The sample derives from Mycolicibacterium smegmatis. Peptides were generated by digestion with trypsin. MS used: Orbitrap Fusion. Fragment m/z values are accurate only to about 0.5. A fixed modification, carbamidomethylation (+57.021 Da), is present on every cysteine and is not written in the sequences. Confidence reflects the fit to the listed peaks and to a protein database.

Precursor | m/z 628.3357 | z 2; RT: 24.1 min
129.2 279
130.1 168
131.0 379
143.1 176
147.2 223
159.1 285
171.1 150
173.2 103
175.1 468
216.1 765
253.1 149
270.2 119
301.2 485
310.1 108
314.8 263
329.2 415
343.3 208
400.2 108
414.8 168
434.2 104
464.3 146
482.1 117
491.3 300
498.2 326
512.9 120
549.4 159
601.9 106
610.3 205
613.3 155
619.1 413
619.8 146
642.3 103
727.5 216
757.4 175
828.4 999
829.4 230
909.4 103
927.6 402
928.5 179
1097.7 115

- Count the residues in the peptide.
  Length: 13 residues.

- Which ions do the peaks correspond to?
  129.2: y1-H2O
131.0: a2
147.2: y1
159.1: b2
216.1: b3
301.2: a4 or y3-H2O
314.8: y6²⁺
329.2: b4
400.2: a5
414.8: y8²⁺
434.2: y4
464.3: y9²⁺
491.3: y5
549.4: y11²⁺
610.3: y6-H2O or b7-H2O
619.1: precursor-H2O²⁺
727.5: y7
828.4: y8
829.4: y8 isotope
927.6: y9
928.5: y9 isotope
1097.7: y11

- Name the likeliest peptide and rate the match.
  SAGLVTVHGDATK
Chance of being right: 0.99

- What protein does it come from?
  Transmembrane cation transporter (MSMEI_1903, I7FA13), residues 197 to 209.